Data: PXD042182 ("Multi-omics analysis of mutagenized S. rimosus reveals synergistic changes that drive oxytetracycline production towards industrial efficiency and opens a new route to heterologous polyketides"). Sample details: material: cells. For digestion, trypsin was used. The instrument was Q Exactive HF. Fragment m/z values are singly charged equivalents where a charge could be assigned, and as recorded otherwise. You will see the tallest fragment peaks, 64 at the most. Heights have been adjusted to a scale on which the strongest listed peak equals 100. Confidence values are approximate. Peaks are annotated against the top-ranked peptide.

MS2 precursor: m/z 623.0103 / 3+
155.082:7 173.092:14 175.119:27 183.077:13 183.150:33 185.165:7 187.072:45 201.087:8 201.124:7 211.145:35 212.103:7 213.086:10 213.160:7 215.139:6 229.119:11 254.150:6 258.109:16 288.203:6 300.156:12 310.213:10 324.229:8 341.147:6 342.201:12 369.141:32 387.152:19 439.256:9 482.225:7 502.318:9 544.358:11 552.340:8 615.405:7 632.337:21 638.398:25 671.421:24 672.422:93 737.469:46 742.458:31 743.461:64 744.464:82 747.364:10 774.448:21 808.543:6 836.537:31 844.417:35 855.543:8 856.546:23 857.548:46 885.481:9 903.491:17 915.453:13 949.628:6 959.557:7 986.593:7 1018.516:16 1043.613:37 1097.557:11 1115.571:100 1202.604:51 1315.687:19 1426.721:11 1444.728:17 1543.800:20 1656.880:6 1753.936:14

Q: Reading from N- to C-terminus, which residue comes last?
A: Arginine (R)

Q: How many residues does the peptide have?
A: 16 amino acid residues.

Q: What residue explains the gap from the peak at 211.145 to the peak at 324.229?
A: With a residue mass of 113.084, leucine or isoleucine (L/I) matches the gap of 113.084.

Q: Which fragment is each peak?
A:
* 175.12 = y1
* 544.36 = y4
* 774.45 = y6
* 903.49 = y7
* 1018.52 = y8
* 1115.57 = y9
* 1202.60 = y10
* 1315.69 = y11
* 1444.73 = y12
* 1543.80 = y13
* 1656.88 = y14
* 1753.94 = y15
* 211.15 = b2
* 324.23 = b3
* 552.34 = b5
* 885.48 = y7-H2O
* 1097.56 = y9-H2O
* 1426.72 = y12-H2O
* 183.15 = a2
* 310.21 = int PLV
* 342.20 = int LVE
* 439.26 = int PLVE

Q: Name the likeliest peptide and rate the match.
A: LPLVELSPDETEQLKR
ID confidence: firm, 99%

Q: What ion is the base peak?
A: The ion at m/z 1115.571 is y9, corresponding to the last 9 residues (PDETEQLKR), charge 1+.

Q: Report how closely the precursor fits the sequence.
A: Error -0.4 ppm vs. calculated m/z 623.0106.

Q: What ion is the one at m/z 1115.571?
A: The ion y9 accounts for m/z 1115.571: the last 9 residues (PDETEQLKR), charge 1+.

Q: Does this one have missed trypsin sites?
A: Total missed: 1 (after K15).